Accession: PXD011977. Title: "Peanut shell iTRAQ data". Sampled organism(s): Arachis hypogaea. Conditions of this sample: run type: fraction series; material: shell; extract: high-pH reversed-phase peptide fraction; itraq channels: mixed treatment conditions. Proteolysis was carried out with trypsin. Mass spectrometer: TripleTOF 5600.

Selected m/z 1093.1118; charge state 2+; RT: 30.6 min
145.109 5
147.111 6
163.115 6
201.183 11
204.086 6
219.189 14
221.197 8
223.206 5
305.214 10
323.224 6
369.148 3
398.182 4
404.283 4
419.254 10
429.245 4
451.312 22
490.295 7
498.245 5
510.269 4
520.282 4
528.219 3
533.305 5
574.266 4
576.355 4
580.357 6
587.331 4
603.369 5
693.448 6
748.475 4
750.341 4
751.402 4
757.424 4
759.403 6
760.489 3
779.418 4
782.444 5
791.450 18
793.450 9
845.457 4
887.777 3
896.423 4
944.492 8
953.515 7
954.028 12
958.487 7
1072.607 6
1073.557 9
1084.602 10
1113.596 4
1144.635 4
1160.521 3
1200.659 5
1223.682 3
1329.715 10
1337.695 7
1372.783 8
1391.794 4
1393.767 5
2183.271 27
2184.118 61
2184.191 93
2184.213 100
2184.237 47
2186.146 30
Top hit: [iTRAQ8plex]-NALNNQLQEYLEK[iTRAQ8plex] - 90%
Mods: an iTRAQ 8-plex tag on the N-terminus and an iTRAQ 8-plex tag on K13 | Calculated monoisotopic mass: 2184.2000 Da | Precursor error: +4.1 ppm | Intensity explained: 14% | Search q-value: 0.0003 | Source protein: WIT1/2 N-terminal helical bundle domain-containing protein (Ahy_A03g016214, A0A445E2K3) | Location: 544-556 | Organism: Arachis hypogaea | Neutral mass: 2184.209 Da | Order not shown by the fragments: N4-L7
Fragment assignments: y1 (451.312), y2 (580.357), y3 (693.448), y6 (1113.596), b1 (419.254), b2 (490.295), b3 (603.369), b7 (1072.607), b8 (1200.659), b9 (1329.715), prec-NH3++ (1084.602), cleaved tag (305.214)